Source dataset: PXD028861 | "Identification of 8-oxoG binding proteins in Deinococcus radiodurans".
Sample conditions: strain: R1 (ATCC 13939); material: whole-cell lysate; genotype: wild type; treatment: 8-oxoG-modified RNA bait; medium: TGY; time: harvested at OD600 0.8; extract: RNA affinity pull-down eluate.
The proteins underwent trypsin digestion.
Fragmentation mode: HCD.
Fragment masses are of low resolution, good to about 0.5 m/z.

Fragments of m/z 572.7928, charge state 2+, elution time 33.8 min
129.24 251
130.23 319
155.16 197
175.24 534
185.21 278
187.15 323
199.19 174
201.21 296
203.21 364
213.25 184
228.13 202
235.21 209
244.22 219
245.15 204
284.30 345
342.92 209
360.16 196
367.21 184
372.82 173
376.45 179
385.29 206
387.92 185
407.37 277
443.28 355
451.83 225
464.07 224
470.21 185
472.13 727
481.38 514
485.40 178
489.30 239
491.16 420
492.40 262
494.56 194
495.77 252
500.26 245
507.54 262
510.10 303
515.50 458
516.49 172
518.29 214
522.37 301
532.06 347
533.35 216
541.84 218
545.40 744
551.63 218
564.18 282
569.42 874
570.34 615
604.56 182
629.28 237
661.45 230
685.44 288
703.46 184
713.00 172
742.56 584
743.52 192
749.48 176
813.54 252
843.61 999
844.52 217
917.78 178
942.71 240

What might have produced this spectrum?
TTVTGIEMHR [near certain]

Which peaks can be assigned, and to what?
443.28 → y3
685.44 → y5
742.56 → y6
843.61 → y7
942.71 → y8
472.13 → y8^2
522.37 → y9^2
203.21 → b2
185.21 → b2-H2O
284.30 → b3-H2O
385.29 → b4-H2O
175.24 → y1 or a2
564.18 → precursor-H2O^2
743.52 → y6 isotope
844.52 → y7 isotope

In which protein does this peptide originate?
Elongation factor Tu (tufA, Q9R342), residues 265 to 274.

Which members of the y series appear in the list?
y3, y5, y6, y7, y8 and y9.

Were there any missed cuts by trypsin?
No site was missed.

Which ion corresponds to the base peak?
The annotation at m/z 843.61 is y7, which stands for the last 7 residues (TGIEMHR), charge 1+.